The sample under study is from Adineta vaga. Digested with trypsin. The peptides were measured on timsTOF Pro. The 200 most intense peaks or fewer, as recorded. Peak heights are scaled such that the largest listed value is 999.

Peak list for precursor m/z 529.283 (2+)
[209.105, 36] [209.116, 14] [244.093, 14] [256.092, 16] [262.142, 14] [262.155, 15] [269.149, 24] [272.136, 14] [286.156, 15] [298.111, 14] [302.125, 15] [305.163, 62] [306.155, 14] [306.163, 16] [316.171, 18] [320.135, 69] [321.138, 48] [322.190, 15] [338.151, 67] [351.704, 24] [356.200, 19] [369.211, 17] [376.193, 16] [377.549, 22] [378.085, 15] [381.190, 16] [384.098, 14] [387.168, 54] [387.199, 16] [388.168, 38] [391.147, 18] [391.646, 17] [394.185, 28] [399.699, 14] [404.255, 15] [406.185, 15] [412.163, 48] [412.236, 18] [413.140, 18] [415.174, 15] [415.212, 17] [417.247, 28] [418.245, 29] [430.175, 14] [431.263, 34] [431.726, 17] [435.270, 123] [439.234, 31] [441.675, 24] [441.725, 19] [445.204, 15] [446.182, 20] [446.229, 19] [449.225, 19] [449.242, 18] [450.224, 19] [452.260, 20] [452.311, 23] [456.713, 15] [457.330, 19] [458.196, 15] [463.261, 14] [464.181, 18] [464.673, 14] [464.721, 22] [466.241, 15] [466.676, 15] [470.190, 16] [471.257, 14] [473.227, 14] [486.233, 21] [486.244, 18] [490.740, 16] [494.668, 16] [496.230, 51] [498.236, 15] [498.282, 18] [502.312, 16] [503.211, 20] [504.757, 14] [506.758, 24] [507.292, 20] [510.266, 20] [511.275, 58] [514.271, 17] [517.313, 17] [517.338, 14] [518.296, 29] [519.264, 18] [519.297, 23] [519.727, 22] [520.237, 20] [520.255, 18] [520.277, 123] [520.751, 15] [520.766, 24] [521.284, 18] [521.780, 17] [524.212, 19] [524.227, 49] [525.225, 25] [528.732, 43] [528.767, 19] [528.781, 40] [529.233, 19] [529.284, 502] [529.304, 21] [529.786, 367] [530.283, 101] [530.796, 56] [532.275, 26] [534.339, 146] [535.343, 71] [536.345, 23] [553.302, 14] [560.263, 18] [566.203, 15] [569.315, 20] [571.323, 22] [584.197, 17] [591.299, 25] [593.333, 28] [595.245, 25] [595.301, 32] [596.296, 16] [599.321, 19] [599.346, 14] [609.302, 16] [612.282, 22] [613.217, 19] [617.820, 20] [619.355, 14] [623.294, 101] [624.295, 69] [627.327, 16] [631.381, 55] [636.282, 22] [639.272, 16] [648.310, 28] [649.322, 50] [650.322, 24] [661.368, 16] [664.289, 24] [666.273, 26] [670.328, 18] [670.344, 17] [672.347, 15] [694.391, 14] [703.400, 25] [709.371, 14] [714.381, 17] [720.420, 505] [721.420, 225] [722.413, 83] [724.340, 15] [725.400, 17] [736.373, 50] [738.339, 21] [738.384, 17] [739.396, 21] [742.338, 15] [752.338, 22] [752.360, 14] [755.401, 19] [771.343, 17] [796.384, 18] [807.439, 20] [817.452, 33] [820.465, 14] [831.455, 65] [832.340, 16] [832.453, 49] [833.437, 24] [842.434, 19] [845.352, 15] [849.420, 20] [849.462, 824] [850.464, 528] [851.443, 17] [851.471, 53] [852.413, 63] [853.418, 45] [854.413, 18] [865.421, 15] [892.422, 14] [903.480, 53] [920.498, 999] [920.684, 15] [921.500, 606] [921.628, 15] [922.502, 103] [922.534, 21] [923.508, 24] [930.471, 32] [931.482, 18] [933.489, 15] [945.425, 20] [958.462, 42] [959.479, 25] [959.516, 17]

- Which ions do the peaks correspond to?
  y2 (322.190); y3 (435.270); y4 (534.339); y5 (720.420); y6 (849.462); y7 (920.498); b2 (209.105); b3 (338.151); b4 (524.227); b5 (623.294); b6 (736.373); y2-17 (305.163); y3-17 (418.245); y4-17 (517.313); y5-17 (703.400); y6-18 (831.455); y7-17 (903.480); b3-18 (320.135); b7-18 (865.421); a4 (496.230); a5 (595.301); precursor-18^2+ (520.277); precursor-17^2+ (520.766); precursor^2+ (529.284); internal-WV (286.156); internal-AEW (387.168); internal-AEWV (486.233); precursor^2+ isotope (529.786); precursor^2+ 2nd isotope (530.283); y4 isotope (535.343); y4 2nd isotope (536.345); b5 isotope (624.295); y5 isotope (721.420); y6-18 isotope (832.453); y6 isotope (850.464); y6 2nd isotope (851.471); y7 isotope (921.500); y7 2nd isotope (922.502); y7 3rd isotope (923.508)

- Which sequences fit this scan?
  1. HAEWVLFR 0.99

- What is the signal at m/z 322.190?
  That peak, m/z 322.190, is y2: the last 2 residues (FR), charge 1+.

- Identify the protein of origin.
  Uncharacterized protein (EDS130_LOCUS22510, A0A813UAD2, Adineta ricciae), residues 28 to 35.

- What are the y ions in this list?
  y2, y3, y4, y5, y6 and y7.

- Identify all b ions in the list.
  b2, b3, b4, b5 and b6.